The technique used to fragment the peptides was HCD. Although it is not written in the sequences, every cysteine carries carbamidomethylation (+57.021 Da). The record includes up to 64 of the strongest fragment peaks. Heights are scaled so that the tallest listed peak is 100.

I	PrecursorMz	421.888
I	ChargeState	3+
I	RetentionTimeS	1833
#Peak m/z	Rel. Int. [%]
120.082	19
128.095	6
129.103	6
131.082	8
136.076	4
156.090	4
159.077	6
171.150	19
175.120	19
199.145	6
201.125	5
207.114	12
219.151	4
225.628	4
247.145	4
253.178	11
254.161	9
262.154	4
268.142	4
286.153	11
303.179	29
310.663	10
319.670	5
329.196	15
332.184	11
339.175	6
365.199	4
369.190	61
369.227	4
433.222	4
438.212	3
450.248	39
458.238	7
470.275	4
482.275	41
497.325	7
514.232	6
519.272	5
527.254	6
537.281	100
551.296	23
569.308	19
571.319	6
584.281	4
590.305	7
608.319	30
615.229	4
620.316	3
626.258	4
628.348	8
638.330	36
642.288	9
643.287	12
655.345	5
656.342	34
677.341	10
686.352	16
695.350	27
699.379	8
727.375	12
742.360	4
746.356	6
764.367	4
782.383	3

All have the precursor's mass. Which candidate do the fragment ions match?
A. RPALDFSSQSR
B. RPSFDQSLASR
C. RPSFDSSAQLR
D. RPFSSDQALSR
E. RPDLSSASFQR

Option: E; peptide: RPDLSSASFQR.

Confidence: 0.99
Assigned peaks: 537.28 [y4], 369.19 [b3], 482.28 [b4], 450.25 [y3], 638.33 [b6-H2O], 656.34 [b6], 608.32 [y5], 303.18 [y2], 695.35 [y6], 551.30 [b5-H2O], 569.31 [b5], 175.12 [y1], 120.08 [imm F], 727.38 [b7], 286.15 [y2-NH3], 677.34 [y6-H2O], 254.16 [b2], 628.35 [a6], 699.38 [a7], 131.08 [int SA-CO], 590.31 [y5-H2O], 159.08 [int SA], 339.18 [y6-H2O²⁺], 201.13 [int LS], 319.67 [b6-H2O²⁺], 519.27 [y4-H2O], 433.22 [y3-NH3], 764.37 [y7-H2O], 225.63 [y3²⁺], 782.38 [y7]